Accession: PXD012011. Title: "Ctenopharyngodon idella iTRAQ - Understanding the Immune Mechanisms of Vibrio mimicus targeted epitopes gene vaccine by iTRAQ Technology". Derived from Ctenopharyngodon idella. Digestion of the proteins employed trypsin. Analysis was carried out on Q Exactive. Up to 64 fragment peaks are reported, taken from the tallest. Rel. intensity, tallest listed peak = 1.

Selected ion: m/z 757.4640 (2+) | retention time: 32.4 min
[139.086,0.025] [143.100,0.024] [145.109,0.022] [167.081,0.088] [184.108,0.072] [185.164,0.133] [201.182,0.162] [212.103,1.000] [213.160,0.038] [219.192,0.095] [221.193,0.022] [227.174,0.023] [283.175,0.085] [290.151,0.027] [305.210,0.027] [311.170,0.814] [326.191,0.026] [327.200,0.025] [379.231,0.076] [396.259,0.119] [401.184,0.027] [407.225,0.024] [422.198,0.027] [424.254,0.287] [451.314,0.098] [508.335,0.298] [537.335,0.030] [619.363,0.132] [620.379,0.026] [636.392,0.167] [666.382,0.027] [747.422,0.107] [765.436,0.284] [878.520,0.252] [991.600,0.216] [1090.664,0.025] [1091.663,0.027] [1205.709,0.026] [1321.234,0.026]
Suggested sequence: IVPNVLLEQGK[+304.2054]
Probability: 0.99
Error: -3.2 ppm
Cleavages seen: 7 of 10
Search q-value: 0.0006
Protein match: Citrate synthase (CS, I3RLL2)
Position in protein: 294-304
Measured neutral mass: 1512.913 Da
Residues whose order the peaks leave open: I1-V2, P3-N4
Ion assignments: [(451.314, "y1"), (508.335, "y2"), (636.392, "y3"), (765.436, "y4"), (991.600, "y6"), (1090.664, "y7"), (213.160, "b2"), (424.254, "b4"), (878.520, "b8"), (619.363, "y3-NH3"), (747.422, "y4-H2O"), (407.225, "b4-NH3"), (185.164, "a2"), (396.259, "a4"), (184.108, "internal PN-CO"), (212.103, "internal PN"), (227.174, "internal LL"), (311.170, "internal VPN"), (327.200, "internal NVL"), (537.335, "internal PNVLL"), (305.210, "whole tag"), (1091.663, "y7 13C")]